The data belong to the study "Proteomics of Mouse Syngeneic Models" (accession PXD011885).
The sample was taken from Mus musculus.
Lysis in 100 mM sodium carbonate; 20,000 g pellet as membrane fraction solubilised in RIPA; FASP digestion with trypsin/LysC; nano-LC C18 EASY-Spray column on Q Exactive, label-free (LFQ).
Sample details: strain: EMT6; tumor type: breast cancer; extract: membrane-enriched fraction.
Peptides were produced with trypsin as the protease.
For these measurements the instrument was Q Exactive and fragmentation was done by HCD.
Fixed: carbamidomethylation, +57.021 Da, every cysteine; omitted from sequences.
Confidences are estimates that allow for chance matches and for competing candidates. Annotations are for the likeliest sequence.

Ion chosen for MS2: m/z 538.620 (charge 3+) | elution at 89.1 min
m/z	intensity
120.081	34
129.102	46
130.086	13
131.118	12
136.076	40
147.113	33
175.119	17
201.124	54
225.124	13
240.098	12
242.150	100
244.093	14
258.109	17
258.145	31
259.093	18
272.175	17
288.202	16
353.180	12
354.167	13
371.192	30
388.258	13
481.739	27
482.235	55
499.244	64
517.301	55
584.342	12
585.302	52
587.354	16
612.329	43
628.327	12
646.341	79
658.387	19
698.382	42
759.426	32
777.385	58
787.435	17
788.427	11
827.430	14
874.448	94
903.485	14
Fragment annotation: 147.11 is y1, 388.26 is y3, 517.30 is y4, 646.34 is y5, 759.43 is y6, 874.45 is y7, 242.15 is b2, 371.19 is b3, 499.24 is b4, 612.33 is b5, 129.10 is y1-H2O, 130.09 is y1-NH3, 258.15 is y2-NH3, 628.33 is y5-H2O, 225.12 is b2-NH3, 353.18 is b3-H2O, 354.17 is b3-NH3, 584.34 is a5, 240.10 is int(QE-H2O), 244.09 is int(QD), 258.11 is int(QE), 259.09 is int(EE)
Hits:
- LQEQLQDLEELQK | 99%
Modifications: none
Matched intensity: 59%
Bonds covered: 10 of 12
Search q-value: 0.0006
Species: Mus musculus